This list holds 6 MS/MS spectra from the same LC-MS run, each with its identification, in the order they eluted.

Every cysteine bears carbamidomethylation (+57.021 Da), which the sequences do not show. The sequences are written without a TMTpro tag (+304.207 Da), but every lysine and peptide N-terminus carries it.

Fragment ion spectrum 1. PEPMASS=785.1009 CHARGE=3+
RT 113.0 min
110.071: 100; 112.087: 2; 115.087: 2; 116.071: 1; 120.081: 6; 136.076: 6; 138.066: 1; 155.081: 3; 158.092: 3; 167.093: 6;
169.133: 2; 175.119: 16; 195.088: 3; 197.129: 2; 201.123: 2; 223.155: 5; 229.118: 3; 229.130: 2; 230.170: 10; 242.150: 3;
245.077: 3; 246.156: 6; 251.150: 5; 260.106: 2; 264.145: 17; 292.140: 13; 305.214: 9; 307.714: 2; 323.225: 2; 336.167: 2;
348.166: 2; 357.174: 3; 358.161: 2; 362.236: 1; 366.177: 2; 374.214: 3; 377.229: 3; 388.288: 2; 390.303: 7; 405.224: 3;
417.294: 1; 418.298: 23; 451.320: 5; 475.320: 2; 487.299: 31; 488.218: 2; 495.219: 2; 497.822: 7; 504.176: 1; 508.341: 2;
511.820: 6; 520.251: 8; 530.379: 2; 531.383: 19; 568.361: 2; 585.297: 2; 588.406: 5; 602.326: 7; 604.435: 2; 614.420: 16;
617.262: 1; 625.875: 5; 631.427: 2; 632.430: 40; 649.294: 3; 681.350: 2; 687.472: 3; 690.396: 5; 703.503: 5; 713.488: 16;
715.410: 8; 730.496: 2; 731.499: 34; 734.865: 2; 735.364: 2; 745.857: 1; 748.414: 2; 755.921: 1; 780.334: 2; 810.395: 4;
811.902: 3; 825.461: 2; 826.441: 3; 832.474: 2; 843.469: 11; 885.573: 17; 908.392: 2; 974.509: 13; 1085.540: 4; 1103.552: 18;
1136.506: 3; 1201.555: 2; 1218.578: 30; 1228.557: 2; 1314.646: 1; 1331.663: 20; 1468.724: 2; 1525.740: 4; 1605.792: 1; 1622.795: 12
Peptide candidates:
#1 ILTVPGHLDEMQLDIQAR, probability 99%
Explained intensity: 84%
Peak annotations:
| m/z | ion |
|---|---|
| 110.071 | immonium H |
| 112.087 | immonium R-NH3 |
| 155.081 | int(PG) |
| 158.092 | y1-NH3 |
| 167.093 | int(GH-CO) |
| 169.133 | int(VP-CO) |
| 175.119 | y1 |
| 195.088 | int(GH) |
| 197.129 | int(VP) |
| 201.123 | int(TV) |
| 223.155 | int(HL-CO) |
| 229.118 | int(LD) |
| 229.130 | y2-NH3 |
| 242.150 | int(QL) |
| 245.077 | int(DE) |
| 246.156 | y2 |
| 251.150 | int(HL) |
| 260.106 | int(MQ) |
| 292.140 | int(PGH) |
| 305.214 | intact tag |
| 357.174 | int(QLD) |
| 358.161 | int(LDE) |
| 366.177 | int(HLD) |
| 374.214 | y3 |
| 390.303 | a1 |
| 405.224 | int(PGHL) |
| 418.298 | b1 |
| 487.299 | y4 |
| 488.218 | int(MQLD) |
| 495.219 | int(HLDE) |
| 504.176 | int(DEMQ) |
| 511.820 | b7++ |
| 520.251 | int(PGHLD) |
| 531.383 | b2 |
| 568.361 | b8++ |
| 585.297 | y5-NH3 |
| 602.326 | y5 |
| 604.435 | a3 |
| 614.420 | b3-H2O |
| 625.875 | b9++ |
| 632.430 | b3 |
| 649.294 | int(PGHLDE) |
| 690.396 | b10++ |
| 703.503 | a4 |
| 713.488 | b4-H2O |
| 715.410 | y6 |
| 731.499 | b4 |
| 734.865 | y12++ |
| 735.364 | y12++ isotope |
| 755.921 | b11++ |
| 811.902 | y14++ |
| 825.461 | y7-H2O |
| 826.441 | y7-NH3 |
| 843.469 | y7 |
| 885.573 | b6 |
| 974.509 | y8 |
| 1085.540 | y9-H2O |
| 1103.552 | y9 |
| 1201.555 | y10-NH3 |
| 1218.578 | y10 |
| 1314.646 | y11-NH3 |
| 1331.663 | y11 |
| 1468.724 | y12 |
| 1525.740 | y13 |
| 1622.795 | y14 |

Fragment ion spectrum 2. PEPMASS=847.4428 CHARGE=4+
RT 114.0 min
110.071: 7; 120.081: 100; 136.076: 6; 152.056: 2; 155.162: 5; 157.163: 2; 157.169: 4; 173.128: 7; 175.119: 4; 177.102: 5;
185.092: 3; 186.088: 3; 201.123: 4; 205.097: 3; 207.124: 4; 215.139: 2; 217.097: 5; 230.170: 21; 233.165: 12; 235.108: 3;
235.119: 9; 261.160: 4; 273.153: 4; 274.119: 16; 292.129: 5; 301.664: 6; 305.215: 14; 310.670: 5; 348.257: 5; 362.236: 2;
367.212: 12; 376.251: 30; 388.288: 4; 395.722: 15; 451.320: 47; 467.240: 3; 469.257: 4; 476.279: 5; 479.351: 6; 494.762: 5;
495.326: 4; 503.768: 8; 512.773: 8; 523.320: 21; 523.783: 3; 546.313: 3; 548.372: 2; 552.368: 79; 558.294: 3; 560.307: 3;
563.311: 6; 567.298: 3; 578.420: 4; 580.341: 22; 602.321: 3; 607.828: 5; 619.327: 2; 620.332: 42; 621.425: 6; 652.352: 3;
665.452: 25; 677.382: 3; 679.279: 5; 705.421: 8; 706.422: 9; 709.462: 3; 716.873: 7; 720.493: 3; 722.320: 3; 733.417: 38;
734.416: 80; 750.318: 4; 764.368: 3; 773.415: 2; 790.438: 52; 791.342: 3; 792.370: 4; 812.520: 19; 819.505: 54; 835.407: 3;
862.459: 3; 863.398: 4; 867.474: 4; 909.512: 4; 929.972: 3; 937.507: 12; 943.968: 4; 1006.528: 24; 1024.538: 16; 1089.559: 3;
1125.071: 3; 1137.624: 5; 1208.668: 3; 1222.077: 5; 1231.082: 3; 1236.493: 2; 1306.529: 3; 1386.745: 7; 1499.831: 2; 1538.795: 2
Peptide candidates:
#1 GNSGLGFSIAGGTDNPHIGDDSSIFITK with an M+1 precursor, probability 99%
Explained intensity: 67%
Peak annotations:
| m/z | ion |
|---|---|
| 110.071 | immonium H |
| 120.081 | immonium F |
| 173.128 | int(SI-CO) |
| 177.102 | int(GF-CO) |
| 186.088 | int(AGG) |
| 201.123 | int(SI) |
| 205.097 | int(GF) |
| 207.124 | int(PH-CO) |
| 215.139 | int(IT) |
| 217.097 | int(FS-H2O) |
| 233.165 | int(IF-CO) |
| 235.108 | int(FS) |
| 235.119 | int(PH) |
| 261.160 | int(IF) |
| 274.119 | int(GFS-H2O) |
| 292.129 | int(GFS) |
| 305.215 | intact tag |
| 362.236 | b1 |
| 451.320 | y1 |
| 476.279 | b2 |
| 552.368 | y2 |
| 563.311 | b3 |
| 602.321 | b4-H2O |
| 620.332 | b4 |
| 665.452 | y3 |
| 705.421 | a5 |
| 706.422 | a5 isotope |
| 733.417 | b5 |
| 734.416 | b5 isotope |
| 773.415 | b6-NH3 |
| 790.438 | b6 |
| 812.520 | y4 |
| 867.474 | y13++ |
| 909.512 | a7 |
| 937.507 | b7 |
| 943.968 | b17++ |
| 1006.528 | b8-H2O |
| 1024.538 | b8 |
| 1089.559 | y18++ |
| 1125.071 | y19++ |
| 1137.624 | b9 |
| 1208.668 | b10 |
| 1222.077 | b23-H2O++ |
| 1231.082 | b23++ |
| 1386.745 | y10 |
| 1499.831 | y11 |

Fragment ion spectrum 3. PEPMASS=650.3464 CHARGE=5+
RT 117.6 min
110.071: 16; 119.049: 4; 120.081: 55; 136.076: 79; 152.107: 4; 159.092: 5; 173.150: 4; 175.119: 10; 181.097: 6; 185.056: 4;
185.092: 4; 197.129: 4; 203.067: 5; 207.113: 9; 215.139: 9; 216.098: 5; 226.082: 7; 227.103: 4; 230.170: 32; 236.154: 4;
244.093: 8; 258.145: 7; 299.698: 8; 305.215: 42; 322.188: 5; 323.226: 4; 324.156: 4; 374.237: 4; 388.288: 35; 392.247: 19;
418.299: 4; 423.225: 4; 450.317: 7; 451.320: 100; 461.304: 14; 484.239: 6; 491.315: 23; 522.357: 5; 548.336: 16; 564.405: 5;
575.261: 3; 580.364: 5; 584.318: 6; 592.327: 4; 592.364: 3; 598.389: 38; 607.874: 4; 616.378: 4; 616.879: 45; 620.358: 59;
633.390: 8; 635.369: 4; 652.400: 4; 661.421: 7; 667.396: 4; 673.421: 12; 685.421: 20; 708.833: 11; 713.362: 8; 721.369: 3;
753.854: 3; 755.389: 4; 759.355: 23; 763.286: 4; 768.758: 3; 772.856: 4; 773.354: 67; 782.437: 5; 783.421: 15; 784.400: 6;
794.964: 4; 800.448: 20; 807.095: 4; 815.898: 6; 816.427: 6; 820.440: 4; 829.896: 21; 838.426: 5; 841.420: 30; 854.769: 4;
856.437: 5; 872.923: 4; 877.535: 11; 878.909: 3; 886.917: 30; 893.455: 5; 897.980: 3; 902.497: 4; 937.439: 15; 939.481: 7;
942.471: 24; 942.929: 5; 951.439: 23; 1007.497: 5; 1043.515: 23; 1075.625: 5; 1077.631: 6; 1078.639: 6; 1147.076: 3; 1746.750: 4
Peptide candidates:
#1 SVEYCAMRDEINELKDSFK with an M+1 precursor, probability 99%
Explained intensity: 61%
Peak annotations:
| m/z | ion |
|---|---|
| 120.081 | immonium F |
| 136.076 | immonium Y |
| 185.056 | int(DS-H2O) |
| 203.067 | int(DS) |
| 216.098 | int(NE-CO) |
| 226.082 | int(NE-H2O) |
| 244.093 | int(NE) |
| 299.698 | y2++ |
| 305.215 | intact tag |
| 392.247 | b1 |
| 451.320 | y1 |
| 491.315 | b2 |
| 548.336 | int(KD) |
| 592.364 | a3 |
| 598.389 | y2 |
| 607.874 | y5-H2O++ |
| 616.879 | y5++ |
| 620.358 | b3 |
| 635.369 | int(KDS) |
| 661.421 | int(LKD) |
| 673.421 | y6++ |
| 685.421 | y3 |
| 708.833 | b9++ |
| 768.758 | y14+++ |
| 773.354 | b10++ |
| 782.437 | y4-H2O |
| 783.421 | b4 |
| 794.964 | y8++ |
| 800.448 | y4 |
| 816.427 | b15+++ |
| 829.896 | b11++ |
| 854.769 | b16+++ |
| 886.917 | b12++ |
| 942.929 | b13-NH3++ |
| 951.439 | b13++ |

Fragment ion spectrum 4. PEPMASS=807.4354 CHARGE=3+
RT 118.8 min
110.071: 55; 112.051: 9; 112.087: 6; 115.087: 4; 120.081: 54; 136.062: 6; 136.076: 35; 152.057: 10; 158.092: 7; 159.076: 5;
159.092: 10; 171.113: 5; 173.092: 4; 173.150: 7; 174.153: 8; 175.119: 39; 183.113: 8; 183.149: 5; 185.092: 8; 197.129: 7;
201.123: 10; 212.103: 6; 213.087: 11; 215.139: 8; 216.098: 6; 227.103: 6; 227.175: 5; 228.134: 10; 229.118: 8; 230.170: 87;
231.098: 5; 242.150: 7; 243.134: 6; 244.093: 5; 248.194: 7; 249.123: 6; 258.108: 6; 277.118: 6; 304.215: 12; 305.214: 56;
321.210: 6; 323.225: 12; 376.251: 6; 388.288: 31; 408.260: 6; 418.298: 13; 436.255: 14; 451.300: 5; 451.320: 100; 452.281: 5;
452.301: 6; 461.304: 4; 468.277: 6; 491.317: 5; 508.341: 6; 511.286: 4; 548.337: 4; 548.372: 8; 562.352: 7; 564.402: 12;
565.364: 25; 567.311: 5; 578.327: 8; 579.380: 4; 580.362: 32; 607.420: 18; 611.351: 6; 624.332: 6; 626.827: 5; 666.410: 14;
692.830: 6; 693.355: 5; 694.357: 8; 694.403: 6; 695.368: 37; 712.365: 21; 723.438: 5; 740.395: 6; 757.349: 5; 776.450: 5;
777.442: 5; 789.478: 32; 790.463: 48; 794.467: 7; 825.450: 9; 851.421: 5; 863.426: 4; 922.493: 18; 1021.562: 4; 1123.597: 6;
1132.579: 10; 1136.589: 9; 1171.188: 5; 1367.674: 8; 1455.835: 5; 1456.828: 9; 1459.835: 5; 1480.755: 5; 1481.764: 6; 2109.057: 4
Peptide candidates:
#1 MFEILLDENSEADKR with an M+2 precursor, probability 99%
Explained intensity: 22%
Peak annotations:
| m/z | ion |
|---|---|
| 112.087 | immonium R-NH3 |
| 120.081 | immonium F |
| 158.092 | y1-NH3 |
| 175.119 | y1 |
| 304.215 | y2++ |
| 305.214 | intact tag |
| 408.260 | a1 |
| 436.255 | b1 |
| 607.420 | y2 |
| 626.827 | y8++ |
| 694.357 | b3-H2O |
| 712.365 | b3 |
| 825.450 | b4 |
| 1123.597 | y7 |
| 1367.674 | y9 |
| 1480.755 | y10 |
| 1481.764 | y10 isotope |

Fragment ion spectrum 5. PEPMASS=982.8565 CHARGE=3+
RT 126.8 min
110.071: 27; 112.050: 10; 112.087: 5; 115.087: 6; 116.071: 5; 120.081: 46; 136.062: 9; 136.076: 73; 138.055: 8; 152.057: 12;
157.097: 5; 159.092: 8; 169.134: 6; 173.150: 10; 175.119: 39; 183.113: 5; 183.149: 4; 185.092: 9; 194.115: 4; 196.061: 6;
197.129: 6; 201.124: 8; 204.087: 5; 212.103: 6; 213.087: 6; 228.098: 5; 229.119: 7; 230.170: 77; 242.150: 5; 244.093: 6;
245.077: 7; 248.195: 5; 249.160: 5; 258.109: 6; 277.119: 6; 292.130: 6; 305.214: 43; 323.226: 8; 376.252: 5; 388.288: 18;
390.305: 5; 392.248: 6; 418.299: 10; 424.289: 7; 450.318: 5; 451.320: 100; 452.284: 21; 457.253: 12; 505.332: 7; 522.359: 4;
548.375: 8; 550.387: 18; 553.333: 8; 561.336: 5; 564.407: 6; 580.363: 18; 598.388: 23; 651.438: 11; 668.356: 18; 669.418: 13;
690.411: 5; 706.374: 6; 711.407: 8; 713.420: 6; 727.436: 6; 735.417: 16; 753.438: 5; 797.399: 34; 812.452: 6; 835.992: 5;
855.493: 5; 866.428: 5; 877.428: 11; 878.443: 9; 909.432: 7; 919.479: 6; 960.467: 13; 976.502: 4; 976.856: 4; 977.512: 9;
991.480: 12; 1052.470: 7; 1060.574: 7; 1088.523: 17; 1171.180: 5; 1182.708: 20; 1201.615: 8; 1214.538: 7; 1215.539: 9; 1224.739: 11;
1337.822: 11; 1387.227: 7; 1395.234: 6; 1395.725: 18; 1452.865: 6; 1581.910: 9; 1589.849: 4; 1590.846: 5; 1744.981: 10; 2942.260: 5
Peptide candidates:
#1 FTDEYQLYEDIGKGAFSVVR with an M+1 precursor, probability 99%
Explained intensity: 35%
Peak annotations:
| m/z | ion |
|---|---|
| 112.087 | immonium R-NH3 |
| 120.081 | immonium F |
| 136.076 | immonium Y |
| 175.119 | y1 |
| 305.214 | intact tag |
| 424.289 | a1 |
| 452.284 | b1 |
| 553.333 | b2 |
| 668.356 | b3 |
| 669.418 | y10++ |
| 735.417 | y7 |
| 797.399 | b4 |
| 960.467 | b5 |
| 976.502 | precursor-H2O+++ |
| 976.856 | precursor-NH3+++ |
| 1088.523 | b6 |
| 1201.615 | b7 |
| 1224.739 | y9 |
| 1337.822 | y10 |
| 1452.865 | y11 |
| 1581.910 | y12 |
| 1744.981 | y13 |

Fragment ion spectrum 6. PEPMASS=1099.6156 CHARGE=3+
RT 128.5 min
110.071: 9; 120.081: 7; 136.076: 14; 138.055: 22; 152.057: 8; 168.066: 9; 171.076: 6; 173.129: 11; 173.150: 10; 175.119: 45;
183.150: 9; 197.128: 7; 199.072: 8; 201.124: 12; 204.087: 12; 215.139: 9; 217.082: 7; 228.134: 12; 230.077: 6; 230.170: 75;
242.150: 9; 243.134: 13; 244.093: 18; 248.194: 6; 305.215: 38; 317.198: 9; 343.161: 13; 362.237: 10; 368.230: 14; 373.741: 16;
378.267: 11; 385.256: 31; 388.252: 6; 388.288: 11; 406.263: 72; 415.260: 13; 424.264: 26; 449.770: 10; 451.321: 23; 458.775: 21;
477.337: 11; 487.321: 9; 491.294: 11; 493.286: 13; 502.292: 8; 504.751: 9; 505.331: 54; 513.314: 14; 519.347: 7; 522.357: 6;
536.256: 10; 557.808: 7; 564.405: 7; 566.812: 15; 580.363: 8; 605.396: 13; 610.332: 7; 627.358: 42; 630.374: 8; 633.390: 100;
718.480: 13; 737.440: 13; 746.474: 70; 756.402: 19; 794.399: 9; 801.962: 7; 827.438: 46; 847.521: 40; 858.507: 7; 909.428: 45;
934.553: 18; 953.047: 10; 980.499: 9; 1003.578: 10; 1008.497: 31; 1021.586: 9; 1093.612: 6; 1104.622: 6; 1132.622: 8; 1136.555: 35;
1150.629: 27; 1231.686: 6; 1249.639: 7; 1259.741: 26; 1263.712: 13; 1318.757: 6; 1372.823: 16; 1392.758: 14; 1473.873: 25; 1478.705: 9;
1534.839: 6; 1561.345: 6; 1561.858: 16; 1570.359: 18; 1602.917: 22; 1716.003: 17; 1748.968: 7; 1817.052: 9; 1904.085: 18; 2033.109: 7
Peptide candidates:
#1 TVQLTSSELESTLETLKAENQPIR with an M+1 precursor, probability 99%
Explained intensity: 59%
Peak annotations:
| m/z | ion |
|---|---|
| 175.119 | y1 |
| 197.128 | int(LT-H2O) |
| 199.072 | int(SE-H2O) |
| 215.139 | int(LT) |
| 217.082 | int(SE) |
| 228.134 | int(VQ) |
| 242.150 | int(QL) |
| 243.134 | int(EL) |
| 244.093 | int(EN) |
| 305.215 | intact tag |
| 368.230 | y3-NH3 |
| 378.267 | a1 |
| 385.256 | y3 |
| 406.263 | b1 |
| 477.337 | a2 |
| 487.321 | b2-H2O |
| 505.331 | b2 |
| 513.314 | y4 |
| 605.396 | a3 |
| 610.332 | y5-NH3 |
| 627.358 | y5 |
| 630.374 | y8++ |
| 633.390 | b3 |
| 718.480 | a4 |
| 737.440 | y10++ |
| 746.474 | b4 |
| 756.402 | y6 |
| 801.962 | y11++ |
| 827.438 | y7 |
| 847.521 | b5 |
| 858.507 | y12++ |
| 934.553 | b6 |
| 1003.578 | b7-H2O |
| 1021.586 | b7 |
| 1093.612 | precursor-NH3+++ |
| 1132.622 | b8-H2O |
| 1150.629 | b8 |
| 1259.741 | y8 |
| 1263.712 | b9 |
| 1372.823 | y9 |
| 1392.758 | b10 |
| 1473.873 | y10 |
| 1602.917 | y11 |
| 1716.003 | y12 |
| 1817.052 | y13 |
| 1904.085 | y14 |
| 2033.109 | y15 |

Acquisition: Sample from Homo sapiens. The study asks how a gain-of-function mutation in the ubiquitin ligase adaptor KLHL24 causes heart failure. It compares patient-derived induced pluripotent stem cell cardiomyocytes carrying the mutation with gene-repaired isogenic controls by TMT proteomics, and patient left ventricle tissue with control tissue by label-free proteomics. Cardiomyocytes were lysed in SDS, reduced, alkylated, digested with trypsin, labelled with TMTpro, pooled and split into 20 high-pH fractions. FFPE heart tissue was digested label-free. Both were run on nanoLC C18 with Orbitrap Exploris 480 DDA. The digest was prepared with trypsin. Note that the data were acquired on Orbitrap Exploris 480 with HCD fragmentation.